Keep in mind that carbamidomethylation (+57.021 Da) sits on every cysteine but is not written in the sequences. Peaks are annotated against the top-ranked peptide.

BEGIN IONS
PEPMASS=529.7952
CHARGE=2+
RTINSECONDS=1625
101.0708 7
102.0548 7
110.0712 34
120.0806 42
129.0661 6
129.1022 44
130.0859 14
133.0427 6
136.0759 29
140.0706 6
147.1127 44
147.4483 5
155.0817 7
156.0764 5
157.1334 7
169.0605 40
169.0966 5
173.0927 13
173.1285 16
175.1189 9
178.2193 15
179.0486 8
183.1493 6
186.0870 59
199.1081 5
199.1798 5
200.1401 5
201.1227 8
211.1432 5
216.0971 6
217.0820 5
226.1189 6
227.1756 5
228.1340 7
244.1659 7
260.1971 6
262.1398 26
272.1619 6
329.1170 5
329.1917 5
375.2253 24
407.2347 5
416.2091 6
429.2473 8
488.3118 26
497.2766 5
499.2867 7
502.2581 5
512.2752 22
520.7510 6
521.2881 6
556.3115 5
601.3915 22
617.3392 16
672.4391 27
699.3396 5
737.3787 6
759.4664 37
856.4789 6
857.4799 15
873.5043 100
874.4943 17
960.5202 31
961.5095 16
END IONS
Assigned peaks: 147.1127 y1+ | 262.1398 y2+ | 375.2253 y3+ | 488.3118 y4+ | 601.3915 y5+ | 672.4391 y6+ | 759.4664 y7+ | 873.5043 y8+ | 186.0870 b2+ | 129.1022 y1-H2O+ | 130.0859 y1-NH3+ | 856.4789 y8-NH3+ | 169.0605 b2-NH3+ | 521.2881 prec-NH3++ | 199.1798 int LL-CO | 227.1756 int LL | 272.1619 int SAL | 101.0708 Q immonium | 874.4943 y8+ isotope
Likeliest peptide: GQNSALLIDK
Match probability: 99%
Mods: none | Calculated mass: 1057.5768 Da | Intensity explained: 53% | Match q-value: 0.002 | Precursor neutral mass: 1057.576 Da

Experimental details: Note that the data were acquired on Orbitrap Fusion ETD with HCD fragmentation. No biological sample was used; the peptides were synthesised.